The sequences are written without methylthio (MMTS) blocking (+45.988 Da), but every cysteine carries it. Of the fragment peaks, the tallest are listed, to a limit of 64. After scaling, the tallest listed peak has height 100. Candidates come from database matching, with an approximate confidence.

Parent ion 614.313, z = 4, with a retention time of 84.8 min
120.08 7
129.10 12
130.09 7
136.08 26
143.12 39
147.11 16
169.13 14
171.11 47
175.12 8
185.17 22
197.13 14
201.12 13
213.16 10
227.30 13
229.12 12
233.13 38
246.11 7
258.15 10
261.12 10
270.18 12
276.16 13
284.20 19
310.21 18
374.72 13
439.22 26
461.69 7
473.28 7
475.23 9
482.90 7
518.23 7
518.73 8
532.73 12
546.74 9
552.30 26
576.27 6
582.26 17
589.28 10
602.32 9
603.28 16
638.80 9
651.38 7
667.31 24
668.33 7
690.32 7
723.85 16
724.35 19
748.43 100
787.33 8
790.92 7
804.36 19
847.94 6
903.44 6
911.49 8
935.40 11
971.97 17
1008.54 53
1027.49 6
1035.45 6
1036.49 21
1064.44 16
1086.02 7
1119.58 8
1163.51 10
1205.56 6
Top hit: LGLVECVNHGHLQPYPVLYEK
Estimated probability: 99%
Other possibilities: none close
Explained intensity: 75%; Bond coverage: 15 of 20; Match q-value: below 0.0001; Observed mass: 2453.223 Da; Order not shown by the fragments: L1-G2, C6-V7, H9-H11, L12-Q13
Labelled peaks:
mz,ion
129.10,y1-H2O
130.09,y1-NH3
136.08,imm Y
143.12,a2
147.11,y1
169.13,internal-PV-CO
171.11,b2
185.17,internal-LV-CO
197.13,internal-PV
201.12,internal-VE-CO
213.16,internal-LV
229.12,internal-VE
233.13,internal-PY-CO
258.15,y2-H2O
261.12,internal-PY
270.18,internal-GLV
276.16,y2
284.20,b3
310.21,internal-PVL
374.72,y6 2+
439.22,y3
473.28,internal-YPVL
482.90,b13 3+
552.30,y4
602.32,internal-PVLYE
603.28,b11 2+
651.38,y5
723.85,b13 2+
724.35,y18 3+
748.43,y6
790.92,y13 2+
847.94,y14 2+
911.49,y7
971.97,y16 2+
1008.54,y8
1027.49,y17-H2O 2+
1036.49,y17 2+
1086.02,y18 2+
1119.58,y9-NH3
1205.56,b11

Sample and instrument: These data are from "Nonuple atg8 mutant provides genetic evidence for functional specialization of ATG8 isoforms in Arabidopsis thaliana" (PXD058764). The analysed material came from Arabidopsis thaliana. The sample: strain: Col-0; material: seedlings, 7-day-old; extract: streptavidin pull-down of biotinylated proteins, on-bead trypsin digest. The proteins underwent trypsin digestion. Run on Orbitrap Exploris 480, fragmented with HCD.